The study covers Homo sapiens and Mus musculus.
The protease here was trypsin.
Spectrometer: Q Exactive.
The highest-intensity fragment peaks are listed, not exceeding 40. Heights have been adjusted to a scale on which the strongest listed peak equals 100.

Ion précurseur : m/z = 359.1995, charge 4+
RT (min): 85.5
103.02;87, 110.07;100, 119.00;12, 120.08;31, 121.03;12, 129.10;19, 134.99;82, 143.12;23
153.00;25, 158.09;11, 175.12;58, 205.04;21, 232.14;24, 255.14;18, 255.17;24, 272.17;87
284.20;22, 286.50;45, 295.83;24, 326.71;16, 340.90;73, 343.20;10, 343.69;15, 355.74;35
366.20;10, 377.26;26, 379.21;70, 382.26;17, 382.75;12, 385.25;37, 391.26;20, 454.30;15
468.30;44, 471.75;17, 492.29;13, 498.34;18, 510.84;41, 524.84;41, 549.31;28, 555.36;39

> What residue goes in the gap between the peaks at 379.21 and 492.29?
It works out to 113.08, which fits leucine or isoleucine (L/I) (residue mass 113.08).

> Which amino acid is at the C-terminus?
Arginine, R.

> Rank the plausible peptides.
HKTGPNLHGLFGR, probability 0.99

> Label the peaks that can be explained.
175.12 is y1 +R, 232.14 is y2 +G, 379.21 is y3 +F, 492.29 is y4 +L, 549.31 is y5 +G, 343.69 is y6 2+ +H, 295.83 is b8 3+, 471.75 is b9 2+ +G, 158.09 is y1-NH3, 366.20 is b7-NH3 2+, 110.07 is immonium H, 120.08 is immonium F